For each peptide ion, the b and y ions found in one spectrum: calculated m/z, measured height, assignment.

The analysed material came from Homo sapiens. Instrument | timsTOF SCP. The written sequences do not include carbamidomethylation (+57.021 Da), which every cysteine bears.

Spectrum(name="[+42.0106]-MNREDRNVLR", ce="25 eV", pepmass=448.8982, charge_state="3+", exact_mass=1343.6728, ions=[(288.203, 0.59, "y2"), (329.211, 0.50, "y5 2+"), (344.640, 0.77, "b5 2+"), (386.725, 0.93, "y6 2+"), (387.271, 1.00, "y3"), (444.202, 0.32, "b3"), (479.712, 0.66, "b7 2+"), (501.314, 0.21, "y4"), (529.246, 0.26, "b8 2+"), (573.245, 0.30, "b4"), (585.788, 0.52, "b9 2+"), (688.272, 0.25, "b5")])

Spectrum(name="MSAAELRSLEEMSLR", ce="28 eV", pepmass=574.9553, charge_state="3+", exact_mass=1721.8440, ions=[(375.235, 0.21, "y3"), (506.276, 0.32, "y4"), (560.793, 0.56, "y9 2+"), (617.335, 1.00, "y10 2+"), (635.318, 0.43, "y5"), (681.856, 0.71, "y11 2+"), (717.375, 0.58, "y12 2+"), (752.893, 0.53, "y13 2+"), (764.361, 0.32, "y6"), (796.409, 0.78, "y14 2+"), (964.477, 0.19, "y8"), (1088.541, 0.09, "b10")])

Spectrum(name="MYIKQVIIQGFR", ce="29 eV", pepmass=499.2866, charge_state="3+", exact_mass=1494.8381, ions=[(295.111, 0.44, "b2"), (322.187, 0.37, "y2"), (367.221, 0.23, "y6 2+"), (379.209, 0.36, "y3"), (408.195, 0.33, "b3"), (507.267, 0.64, "y4"), (536.290, 0.56, "b4"), (544.832, 0.63, "y9 2+"), (620.352, 1.00, "y5"), (664.349, 0.21, "b5"), (733.436, 0.52, "y6"), (763.417, 0.31, "b6"), (832.504, 0.17, "y7")])